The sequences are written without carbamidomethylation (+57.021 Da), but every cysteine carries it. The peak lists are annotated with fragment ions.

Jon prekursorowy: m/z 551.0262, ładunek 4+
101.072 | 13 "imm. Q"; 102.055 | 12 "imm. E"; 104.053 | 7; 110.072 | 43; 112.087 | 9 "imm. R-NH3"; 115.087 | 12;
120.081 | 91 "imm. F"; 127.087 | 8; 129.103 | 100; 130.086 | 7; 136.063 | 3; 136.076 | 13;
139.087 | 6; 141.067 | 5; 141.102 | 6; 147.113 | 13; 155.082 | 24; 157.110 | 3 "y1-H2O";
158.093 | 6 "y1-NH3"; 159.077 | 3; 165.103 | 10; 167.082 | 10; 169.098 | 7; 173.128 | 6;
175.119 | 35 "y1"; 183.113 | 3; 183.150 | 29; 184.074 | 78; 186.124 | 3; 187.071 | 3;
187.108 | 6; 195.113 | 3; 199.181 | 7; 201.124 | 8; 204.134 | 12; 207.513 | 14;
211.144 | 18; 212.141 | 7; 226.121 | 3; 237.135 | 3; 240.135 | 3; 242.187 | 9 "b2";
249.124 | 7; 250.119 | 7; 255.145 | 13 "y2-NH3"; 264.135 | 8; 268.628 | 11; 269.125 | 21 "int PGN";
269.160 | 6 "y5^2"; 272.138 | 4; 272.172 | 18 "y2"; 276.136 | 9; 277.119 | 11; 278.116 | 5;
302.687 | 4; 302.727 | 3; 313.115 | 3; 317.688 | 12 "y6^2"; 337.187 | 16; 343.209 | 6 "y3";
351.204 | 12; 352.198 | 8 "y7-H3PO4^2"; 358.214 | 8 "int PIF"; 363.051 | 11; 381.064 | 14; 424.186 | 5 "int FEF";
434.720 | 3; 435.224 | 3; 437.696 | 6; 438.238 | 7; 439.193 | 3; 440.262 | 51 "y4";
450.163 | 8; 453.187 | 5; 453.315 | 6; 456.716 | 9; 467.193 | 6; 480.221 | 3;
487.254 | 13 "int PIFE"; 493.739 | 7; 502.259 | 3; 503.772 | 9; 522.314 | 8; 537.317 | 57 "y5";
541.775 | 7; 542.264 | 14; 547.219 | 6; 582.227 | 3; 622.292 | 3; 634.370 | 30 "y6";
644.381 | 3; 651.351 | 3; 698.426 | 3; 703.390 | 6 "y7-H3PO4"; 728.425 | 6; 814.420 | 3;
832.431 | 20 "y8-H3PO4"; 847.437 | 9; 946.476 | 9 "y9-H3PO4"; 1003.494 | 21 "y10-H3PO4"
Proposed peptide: LKPIFEFQPGNES(ph)PPPAPR
ID confidence: secure, 99%
Also possible: nothing close
Modified residues: phosphorylation on S13
Theoretical neutral mass: 2200.0718 Da
Precursor mass error: +1.8 ppm
Explained intensity: 39%
Bonds covered: 7 of 18
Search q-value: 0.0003
Protein: Swi4 (NCU07246, Q7RW59)
Position in protein: 108-126
Organism: Neurospora crassa
Residues the ladder does not order: L1-K2, P3-S13

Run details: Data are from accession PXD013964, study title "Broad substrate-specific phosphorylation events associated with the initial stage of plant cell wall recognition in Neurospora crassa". The sample originates from Neurospora crassa. Conditions of this sample: strain: FGSC 2489; genotype: wild type; medium: Vogel's salts, pre-grown on 2% sucrose; treatment: D-xylose; dose: 2 mM; time: 2 minute; extract: IMAC phosphopeptide enrichment. The digest was prepared with trypsin. The peptides were measured on Q Exactive.